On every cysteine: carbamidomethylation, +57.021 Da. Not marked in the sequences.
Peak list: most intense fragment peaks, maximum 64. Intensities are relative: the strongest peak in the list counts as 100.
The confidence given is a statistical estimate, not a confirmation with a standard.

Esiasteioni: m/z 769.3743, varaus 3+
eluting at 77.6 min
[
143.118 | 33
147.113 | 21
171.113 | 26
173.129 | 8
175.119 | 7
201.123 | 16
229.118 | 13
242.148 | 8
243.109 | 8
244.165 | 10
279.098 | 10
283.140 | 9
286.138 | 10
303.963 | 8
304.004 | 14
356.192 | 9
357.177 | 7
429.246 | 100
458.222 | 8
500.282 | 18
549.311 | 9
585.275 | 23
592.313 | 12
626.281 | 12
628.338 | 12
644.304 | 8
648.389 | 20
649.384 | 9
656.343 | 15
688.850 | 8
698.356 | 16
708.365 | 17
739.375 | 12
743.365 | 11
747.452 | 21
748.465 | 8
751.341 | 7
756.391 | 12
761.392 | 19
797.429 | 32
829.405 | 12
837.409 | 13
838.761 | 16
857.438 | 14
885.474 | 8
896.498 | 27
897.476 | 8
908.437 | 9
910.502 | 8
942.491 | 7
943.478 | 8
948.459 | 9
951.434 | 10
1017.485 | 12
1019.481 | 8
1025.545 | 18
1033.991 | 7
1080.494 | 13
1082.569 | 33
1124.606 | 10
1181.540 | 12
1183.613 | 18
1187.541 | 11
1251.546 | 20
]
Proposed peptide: AVTDSINQLISM(+15.99)CTQQAPGQK
Reliability: confident
Competing matches: -
Modified residues: oxidation on M12; Formula: C94H160N28O35S2; Calculated monoisotopic mass: 2305.1042 Da; Precursor mass error: -1.4 ppm; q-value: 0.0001; From protein: Talin 1 (TLN1, A0AAA9RW41); Observed mass: 2305.101 Da
Peaks accounted for:
147.113 y1
429.246 y4
500.282 y5
628.338 y6
756.391 y7
857.438 y8
1017.485 y9
1251.546 y11
626.281 y11^2
171.113 b2
829.405 b8
942.491 b9
1187.541 y11-CH4SO
908.437 y16-NH3^2
1124.606 b11-H2O
143.118 a2
244.165 a3
283.140 int PGQ
356.192 int INQ
Probably co-isolated: GAHGIIVVYDVTDQESFNNVK, charge 3, m/z 769.06; its peaks: b6 549.311, y6 708.365, b8 747.452, y7 837.409, b10 1025.545, y9 1080.494, y10 1181.540

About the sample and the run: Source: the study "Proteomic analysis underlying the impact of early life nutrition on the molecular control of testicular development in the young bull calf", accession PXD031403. Sample source (organism): Bos taurus. Experimental condition: material: testes parenchyma. Proteins were proteolysed with trypsin. Data were collected with HCD fragmentation on Q Exactive.